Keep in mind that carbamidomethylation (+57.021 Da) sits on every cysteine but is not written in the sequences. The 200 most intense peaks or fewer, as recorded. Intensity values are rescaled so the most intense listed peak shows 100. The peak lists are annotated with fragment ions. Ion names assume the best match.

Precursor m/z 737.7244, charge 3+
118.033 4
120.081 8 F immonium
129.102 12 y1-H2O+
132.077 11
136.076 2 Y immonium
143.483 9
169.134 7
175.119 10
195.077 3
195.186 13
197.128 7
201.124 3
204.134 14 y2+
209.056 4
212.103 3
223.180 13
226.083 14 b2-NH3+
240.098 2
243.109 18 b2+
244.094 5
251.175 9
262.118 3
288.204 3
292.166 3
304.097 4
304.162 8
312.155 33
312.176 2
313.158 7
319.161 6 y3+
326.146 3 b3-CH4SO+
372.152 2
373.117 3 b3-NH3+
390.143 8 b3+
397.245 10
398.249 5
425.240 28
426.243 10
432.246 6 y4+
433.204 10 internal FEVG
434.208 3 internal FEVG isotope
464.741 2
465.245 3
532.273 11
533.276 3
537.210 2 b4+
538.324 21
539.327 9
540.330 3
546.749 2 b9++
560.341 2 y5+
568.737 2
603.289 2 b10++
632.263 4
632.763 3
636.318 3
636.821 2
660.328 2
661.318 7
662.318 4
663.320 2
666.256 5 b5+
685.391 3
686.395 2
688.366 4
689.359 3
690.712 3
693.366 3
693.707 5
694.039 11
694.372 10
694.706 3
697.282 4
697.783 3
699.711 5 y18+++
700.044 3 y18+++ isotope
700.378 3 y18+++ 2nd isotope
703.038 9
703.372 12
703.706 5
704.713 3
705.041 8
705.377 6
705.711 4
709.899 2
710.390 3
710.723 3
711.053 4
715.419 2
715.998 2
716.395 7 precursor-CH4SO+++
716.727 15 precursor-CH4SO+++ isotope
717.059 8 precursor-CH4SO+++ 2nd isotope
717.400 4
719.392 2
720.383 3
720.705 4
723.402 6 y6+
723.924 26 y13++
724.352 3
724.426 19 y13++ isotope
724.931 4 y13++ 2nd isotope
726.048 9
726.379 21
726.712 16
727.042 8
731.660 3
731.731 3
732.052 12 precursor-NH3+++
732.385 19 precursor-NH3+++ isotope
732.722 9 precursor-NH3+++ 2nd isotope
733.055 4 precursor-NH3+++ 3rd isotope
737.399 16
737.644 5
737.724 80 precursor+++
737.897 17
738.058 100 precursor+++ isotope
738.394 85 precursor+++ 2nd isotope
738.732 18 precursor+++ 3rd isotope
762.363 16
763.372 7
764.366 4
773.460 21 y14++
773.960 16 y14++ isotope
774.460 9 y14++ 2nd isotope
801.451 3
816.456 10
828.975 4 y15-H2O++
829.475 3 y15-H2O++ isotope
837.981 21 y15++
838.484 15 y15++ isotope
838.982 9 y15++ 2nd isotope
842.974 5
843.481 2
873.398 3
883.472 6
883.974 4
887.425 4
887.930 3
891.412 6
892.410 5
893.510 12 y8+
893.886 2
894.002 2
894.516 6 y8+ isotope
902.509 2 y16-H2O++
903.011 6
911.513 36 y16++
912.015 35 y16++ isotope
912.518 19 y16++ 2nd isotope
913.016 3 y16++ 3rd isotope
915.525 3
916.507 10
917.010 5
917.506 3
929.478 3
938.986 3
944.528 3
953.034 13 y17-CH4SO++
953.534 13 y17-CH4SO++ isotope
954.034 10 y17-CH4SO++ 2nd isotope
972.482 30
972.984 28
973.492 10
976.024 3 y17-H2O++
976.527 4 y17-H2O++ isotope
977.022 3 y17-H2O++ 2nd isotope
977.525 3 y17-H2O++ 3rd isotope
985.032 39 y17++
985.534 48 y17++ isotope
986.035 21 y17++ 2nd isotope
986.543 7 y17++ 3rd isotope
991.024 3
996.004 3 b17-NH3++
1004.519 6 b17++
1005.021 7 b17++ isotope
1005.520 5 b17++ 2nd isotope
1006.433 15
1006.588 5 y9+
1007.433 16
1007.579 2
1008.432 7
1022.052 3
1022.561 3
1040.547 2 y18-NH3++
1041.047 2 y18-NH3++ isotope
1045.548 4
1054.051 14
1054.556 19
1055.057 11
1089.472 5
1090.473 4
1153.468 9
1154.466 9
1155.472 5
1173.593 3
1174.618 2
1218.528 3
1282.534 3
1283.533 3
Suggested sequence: NQM(ox)FEVGNRLLGIYKIDGK - 99%
Modifications: oxidation on M3; Elemental formula: C98H159N27O29S; Calculated mass: 2210.1518 Da; Matched intensity: 52%; From protein: Chromosome condensation protein dpy-27 (dpy-27, P48996); Species: Caenorhabditis elegans

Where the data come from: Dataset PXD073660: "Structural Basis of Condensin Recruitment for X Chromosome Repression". The analysed material came from Caenorhabditis elegans. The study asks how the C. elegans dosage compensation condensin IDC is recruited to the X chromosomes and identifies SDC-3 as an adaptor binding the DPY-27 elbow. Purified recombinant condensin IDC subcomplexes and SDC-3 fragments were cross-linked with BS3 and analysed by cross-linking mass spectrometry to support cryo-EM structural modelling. Recombinant proteins cross-linked with 0.5 mM BS3, cross-linked bands excised from SDS-PAGE, in-gel trypsin digest; Vanquish Neo with 50 cm µPAC Neo column, 60 min gradient; Orbitrap Ascend DDA, stepped HCD. Sample details: treatment: BS3 cross-linking; dose: 0.5 mM BS3; extract: in-gel trypsin digest of cross-linked bands. Protein digestion was performed with trypsin. Which instrument? Orbitrap Ascend.